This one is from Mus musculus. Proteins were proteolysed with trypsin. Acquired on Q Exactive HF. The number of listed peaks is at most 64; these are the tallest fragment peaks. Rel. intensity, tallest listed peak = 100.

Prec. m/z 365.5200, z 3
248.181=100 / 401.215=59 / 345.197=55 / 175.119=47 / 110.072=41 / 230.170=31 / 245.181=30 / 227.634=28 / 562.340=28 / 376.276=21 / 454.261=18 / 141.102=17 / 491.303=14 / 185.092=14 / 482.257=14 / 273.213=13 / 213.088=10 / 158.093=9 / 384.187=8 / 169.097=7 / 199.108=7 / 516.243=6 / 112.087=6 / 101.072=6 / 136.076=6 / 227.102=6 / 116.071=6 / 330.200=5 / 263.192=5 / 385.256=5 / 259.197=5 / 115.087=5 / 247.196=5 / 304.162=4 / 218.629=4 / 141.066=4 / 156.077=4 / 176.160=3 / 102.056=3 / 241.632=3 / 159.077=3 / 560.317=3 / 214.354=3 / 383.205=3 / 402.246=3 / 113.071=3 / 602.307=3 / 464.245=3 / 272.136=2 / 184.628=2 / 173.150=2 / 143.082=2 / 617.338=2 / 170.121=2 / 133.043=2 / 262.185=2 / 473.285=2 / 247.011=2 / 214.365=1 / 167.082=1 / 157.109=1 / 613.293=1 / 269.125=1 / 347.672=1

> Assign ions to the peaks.
| m/z | ion |
|---|---|
| 102.06 | imm E |
| 110.07 | imm H |
| 112.09 | imm R-NH3 |
| 157.11 | y1-H2O |
| 158.09 | y1-NH3 |
| 175.12 | y1 |
| 230.17 | cleaved tag |
| 241.63 | b2^2 |
| 304.16 | y2 |
| 345.20 | b1 |
| 347.67 | b4^2 |
| 383.21 | y3-H2O |
| 384.19 | y3-NH3 |
| 401.22 | y3 |
| 454.26 | a2 |
| 464.25 | b2-H2O |
| 482.26 | b2 |
| 516.24 | y4 |
| 613.29 | y5 |

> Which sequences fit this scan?
(tmt)-DHPDPER - secure

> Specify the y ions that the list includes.
y1, y2, y3, y4 and y5.

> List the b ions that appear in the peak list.
b1, b2 and b4.